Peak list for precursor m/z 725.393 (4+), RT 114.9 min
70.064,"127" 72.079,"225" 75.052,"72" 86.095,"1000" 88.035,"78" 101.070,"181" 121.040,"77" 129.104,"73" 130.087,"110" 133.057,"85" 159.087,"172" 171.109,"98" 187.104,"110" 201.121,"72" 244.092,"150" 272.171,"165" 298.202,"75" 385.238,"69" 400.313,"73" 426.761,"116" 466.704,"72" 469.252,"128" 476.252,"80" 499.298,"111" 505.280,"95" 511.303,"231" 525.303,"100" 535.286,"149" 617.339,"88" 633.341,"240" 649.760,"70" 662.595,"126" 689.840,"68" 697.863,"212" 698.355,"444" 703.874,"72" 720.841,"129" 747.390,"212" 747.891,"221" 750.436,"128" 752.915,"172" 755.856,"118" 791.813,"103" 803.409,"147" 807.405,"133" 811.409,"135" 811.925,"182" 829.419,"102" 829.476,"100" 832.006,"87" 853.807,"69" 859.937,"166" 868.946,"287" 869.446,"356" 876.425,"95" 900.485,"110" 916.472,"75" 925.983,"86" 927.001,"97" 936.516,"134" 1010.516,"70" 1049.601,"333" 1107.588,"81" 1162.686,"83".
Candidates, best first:
  SLSVHLIEGIIDQVEGTVHVSWVQPR: 90%
Modified residues: none
From protein: 26S proteasome non-ATPase regulatory subunit 13 (L484_022796, W9S568)
Position in protein: 324-349
Measured neutral mass: 2897.543 Da
Residues the ladder does not order: S1-L2, S3-I7, D12-Q13, G16-T17, V18-W22, V23-Q24, P25-R26
Ion assignments: imm P (70.064), imm V (72.079), imm L/I (86.095), imm Q (101.070), b2 (201.121), internal DQ (244.092), y2 (272.171), y4 (499.298), b10++ (525.303), y11++ (633.341), y12++ (697.863), y13++ (747.390), y13++ isotope (747.891), b7 (750.436), b14++ (752.915), y15-H2O++ (859.937), y15++ (868.946), y15++ isotope (869.446), y16-H2O++ (916.472), b9 (936.516), y18++ (1010.516), b10 (1049.601), y9 (1107.588), b11 (1162.686)

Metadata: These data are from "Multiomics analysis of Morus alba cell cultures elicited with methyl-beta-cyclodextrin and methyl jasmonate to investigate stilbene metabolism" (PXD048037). The sample is from Morus alba. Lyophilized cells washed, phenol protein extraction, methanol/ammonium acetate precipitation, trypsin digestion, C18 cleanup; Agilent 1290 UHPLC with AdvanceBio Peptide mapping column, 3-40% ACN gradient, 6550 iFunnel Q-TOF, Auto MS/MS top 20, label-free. Sample conditions: material: suspension culture cells; extract: total protein, phenol extraction, tryptic digest; treatment: control (unelicited); time: 72 h. enzyme=trypsin. These are CID spectra acquired on 6550 iFunnel Q-TOF LC/MS.